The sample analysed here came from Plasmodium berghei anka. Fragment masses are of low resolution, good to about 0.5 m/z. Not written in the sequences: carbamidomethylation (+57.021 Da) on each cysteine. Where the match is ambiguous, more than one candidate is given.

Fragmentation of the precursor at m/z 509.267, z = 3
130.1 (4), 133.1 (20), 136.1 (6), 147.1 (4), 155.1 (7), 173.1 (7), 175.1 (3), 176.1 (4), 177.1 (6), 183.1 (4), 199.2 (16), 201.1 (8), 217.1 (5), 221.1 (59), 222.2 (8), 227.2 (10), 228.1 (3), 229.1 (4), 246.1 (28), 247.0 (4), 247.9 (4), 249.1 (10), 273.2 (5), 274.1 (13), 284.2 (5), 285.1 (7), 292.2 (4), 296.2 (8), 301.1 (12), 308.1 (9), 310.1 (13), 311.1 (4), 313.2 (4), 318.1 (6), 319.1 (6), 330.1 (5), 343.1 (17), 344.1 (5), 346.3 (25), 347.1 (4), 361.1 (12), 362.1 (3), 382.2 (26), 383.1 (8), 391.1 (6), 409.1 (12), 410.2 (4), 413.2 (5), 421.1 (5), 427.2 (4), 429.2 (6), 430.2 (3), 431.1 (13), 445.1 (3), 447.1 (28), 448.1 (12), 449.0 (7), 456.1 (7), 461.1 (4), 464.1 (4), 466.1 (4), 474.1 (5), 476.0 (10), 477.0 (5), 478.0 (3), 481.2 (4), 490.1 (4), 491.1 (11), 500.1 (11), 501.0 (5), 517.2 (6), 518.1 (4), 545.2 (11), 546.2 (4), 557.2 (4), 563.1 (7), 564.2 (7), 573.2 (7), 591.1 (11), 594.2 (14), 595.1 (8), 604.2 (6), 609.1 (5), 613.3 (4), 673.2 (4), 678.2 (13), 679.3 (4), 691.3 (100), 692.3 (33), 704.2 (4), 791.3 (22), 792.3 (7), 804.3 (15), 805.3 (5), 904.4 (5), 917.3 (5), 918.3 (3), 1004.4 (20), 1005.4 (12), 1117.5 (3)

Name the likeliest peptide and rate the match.
TFCLSLLPFHYK
Estimated probability: 99%

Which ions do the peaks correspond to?
147.1: y1; 221.1: a2; 249.1: b2; 310.1: y2; 346.3: y5++; 391.1: b3-H2O; 409.1: b3; 410.2: b3 isotope; 429.2: y3-H2O; 447.1: y3; 591.1: b5-H2O; 594.2: y4; 609.1: b5; 673.2: y5-H2O; 691.3: y5; 692.3: y5 isotope; 804.3: y6; 805.3: y6 isotope; 1004.4: y8; 1005.4: y8 isotope

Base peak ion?
It is y5 at m/z 691.3: the last 5 residues (PFHYK), charge 1+.